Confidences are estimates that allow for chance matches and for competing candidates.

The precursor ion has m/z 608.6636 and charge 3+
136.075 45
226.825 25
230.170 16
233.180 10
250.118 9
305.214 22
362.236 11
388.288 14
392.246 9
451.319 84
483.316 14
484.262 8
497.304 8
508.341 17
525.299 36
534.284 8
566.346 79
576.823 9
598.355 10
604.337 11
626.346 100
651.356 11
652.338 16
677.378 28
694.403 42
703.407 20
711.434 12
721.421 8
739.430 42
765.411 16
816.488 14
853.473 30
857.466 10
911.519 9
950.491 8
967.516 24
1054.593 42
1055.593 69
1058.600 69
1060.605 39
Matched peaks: y1 +K(tmtpro) = 451.32, y2 +D = 566.35, y3 +Q = 694.40, y4 +Y = 857.47, b1 +(tmtpro)-G = 362.24, b2 +Y = 525.30, b3 +T = 626.35, b4 +I = 739.43, b5 +N = 853.47, b6 +N = 967.52, y3-NH3 = 677.38, b4-H2O = 721.42, b6-NH3 = 950.49, a2 = 497.30, a3 = 598.36, a4 = 711.43, imm. Y = 136.08, tag ion = 305.21
Peptide candidates:
  (tmtpro)-GYTINNYQDK(tmtpro), very high
Mods: a TMTpro tag on the N-terminus and a TMTpro tag on K10; Precursor error: -1.1 ppm; Share of listed intensity explained: 57%; From protein: Membrane protein insertase YidC (yidC, Q6MGL3); Residues: 106-115; Residues the ladder does not order: none

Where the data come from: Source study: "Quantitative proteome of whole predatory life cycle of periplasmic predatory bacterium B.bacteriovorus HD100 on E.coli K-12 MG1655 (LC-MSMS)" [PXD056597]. Organism: Bdellovibrio bacteriovorus HD100. Experimental condition: strain: HD100 and K-12 MG1655; material: cell pellet; genotype: wild type; medium: Ca/HEPES buffer. The peptides result from digestion with trypsin. The instrument in this experiment was Orbitrap Fusion Lumos.